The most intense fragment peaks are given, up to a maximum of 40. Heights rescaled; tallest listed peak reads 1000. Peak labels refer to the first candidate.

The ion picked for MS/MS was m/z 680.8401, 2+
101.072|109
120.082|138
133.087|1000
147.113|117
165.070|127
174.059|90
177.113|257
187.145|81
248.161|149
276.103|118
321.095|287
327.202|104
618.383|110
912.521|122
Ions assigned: immonium Q at 101.072 | immonium F at 120.082 | y1 at 147.113 | b1 at 174.059 | y2 at 248.161 | b2 at 321.095 | y6 at 618.383 | y8 at 912.521
Sequences that fit: {"(+42.01)-MM(+15.99)QFFGTIVTK": 0.75, "(+42.01)-M(+15.99)MQFFGTIVTK": 0.25}
The peaks do not settle the modification site.
Source protein: 32 kDa heat shock protein (hspC, P54658)
Residues: 1-11
Protein's organism: Dictyostelium discoideum
Measured neutral mass: 1359.666 Da

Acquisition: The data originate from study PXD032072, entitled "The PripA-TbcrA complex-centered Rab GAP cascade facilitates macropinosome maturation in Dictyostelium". In terms of species, the sample is from Dictyostelium discoideum. Cleavage enzyme: trypsin. Mass spectrometer Q Exactive, fragmentation HCD.